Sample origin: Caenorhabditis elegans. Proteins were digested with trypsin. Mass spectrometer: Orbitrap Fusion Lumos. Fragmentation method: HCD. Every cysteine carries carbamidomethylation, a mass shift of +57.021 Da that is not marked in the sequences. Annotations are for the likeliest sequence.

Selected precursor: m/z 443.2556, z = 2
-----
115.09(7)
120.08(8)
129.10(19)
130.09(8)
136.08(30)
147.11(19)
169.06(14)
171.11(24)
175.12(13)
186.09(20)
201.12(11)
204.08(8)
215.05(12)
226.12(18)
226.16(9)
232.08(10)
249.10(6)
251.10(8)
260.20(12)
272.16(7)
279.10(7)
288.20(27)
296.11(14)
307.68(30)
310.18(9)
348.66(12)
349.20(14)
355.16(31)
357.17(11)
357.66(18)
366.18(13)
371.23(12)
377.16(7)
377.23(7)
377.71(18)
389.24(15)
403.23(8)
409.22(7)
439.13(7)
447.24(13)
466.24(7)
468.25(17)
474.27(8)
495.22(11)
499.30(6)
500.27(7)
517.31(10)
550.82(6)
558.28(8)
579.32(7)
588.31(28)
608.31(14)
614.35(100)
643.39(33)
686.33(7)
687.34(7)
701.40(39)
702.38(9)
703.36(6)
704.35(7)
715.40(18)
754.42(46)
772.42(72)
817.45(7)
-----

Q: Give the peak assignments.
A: y_1 +K = 147.11 | y_2 +L = 260.20 | y_3 +E = 389.24 | y_4 +Q = 517.31 | y_5 +P = 614.35 | y_5++ = 307.68 | y_6 +T = 715.40 | y_7 +G = 772.42 | b_2 +IG = 171.11 | b_3 +T = 272.16 | y_1-H2O = 129.10 | y_1-NH3 = 130.09 | y_3-H2O = 371.23 | y_4-NH3 = 500.27 | y_6-H2O++ = 349.20 | y_7-H2O = 754.42 | y_7-H2O++ = 377.71 | b_6-H2O = 608.31 | int PQ = 226.12 | int PQE = 355.16 | int PQEL = 468.25

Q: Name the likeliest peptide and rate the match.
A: IGTPQELK
Reliability: 0.99

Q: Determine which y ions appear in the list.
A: y1, y2, y3, y4, y5, y6 and y7.

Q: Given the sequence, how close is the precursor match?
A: Calc. m/z 443.2556, error -0.1 ppm.